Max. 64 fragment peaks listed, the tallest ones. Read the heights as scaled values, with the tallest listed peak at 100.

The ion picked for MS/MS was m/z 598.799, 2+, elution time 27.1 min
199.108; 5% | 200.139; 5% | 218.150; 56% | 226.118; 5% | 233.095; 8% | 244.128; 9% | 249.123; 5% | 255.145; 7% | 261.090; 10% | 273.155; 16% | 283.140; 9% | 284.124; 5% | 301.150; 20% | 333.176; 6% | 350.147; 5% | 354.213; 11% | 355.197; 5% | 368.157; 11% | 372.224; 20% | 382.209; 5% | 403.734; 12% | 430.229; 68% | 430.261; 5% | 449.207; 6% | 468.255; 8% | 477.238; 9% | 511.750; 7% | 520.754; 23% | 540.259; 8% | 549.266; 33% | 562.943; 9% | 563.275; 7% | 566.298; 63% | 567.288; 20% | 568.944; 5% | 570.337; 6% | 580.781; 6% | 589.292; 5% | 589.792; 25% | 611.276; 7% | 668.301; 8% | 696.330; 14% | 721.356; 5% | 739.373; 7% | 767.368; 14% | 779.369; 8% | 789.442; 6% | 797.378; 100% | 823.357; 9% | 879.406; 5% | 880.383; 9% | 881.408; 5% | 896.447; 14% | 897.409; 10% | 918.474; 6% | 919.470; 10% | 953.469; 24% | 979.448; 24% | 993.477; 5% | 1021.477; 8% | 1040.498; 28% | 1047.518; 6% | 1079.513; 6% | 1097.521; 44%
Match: VGSGVTEHPDAK 0.99
Molecular formula: C50H81N15O19 | Calculated monoisotopic mass: 1195.5833 Da | Explained intensity: 67% | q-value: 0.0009 | Organism: Chaetomium thermophilum | Cleavage: one end was not made by the enzyme
Explained peaks: [(200.14, "y2-18"), (218.15, "y2"), (226.12, "b3-18"), (244.13, "b3"), (273.16, "a4"), (283.14, "b4-18"), (284.12, "internal PDA"), (301.15, "b4"), (333.18, "y3"), (350.15, "internal HPD"), (368.16, "internal TEH"), (382.21, "b5-18"), (430.23, "y4"), (477.24, "y9^2+"), (511.75, "y10-18^2+"), (520.75, "y10^2+"), (540.26, "y11-18^2+"), (549.27, "y11^2+"), (567.29, "y5"), (589.79, "precursor-18^2+"), (696.33, "y6"), (739.37, "a8"), (767.37, "b8"), (779.37, "y7-18"), (797.38, "y7"), (896.45, "y8"), (953.47, "y9"), (979.45, "b10"), (1040.50, "y10"), (1079.51, "y11-18"), (1097.52, "y11")]

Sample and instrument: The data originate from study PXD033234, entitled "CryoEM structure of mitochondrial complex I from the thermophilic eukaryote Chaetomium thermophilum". This sample is of Thermochaetoides thermophila origin. Purified complex I reduced with TCEP, alkylated with IAA, digested on S-Trap, C18 desalted; nanoLC on 50 cm C18 column, 45 min gradient, Orbitrap Fusion Lumos data-dependent HCD. Sample conditions: material: purified mitochondrial complex I. Digestion protease: trypsin. Acquisition: HCD on Orbitrap Fusion Lumos.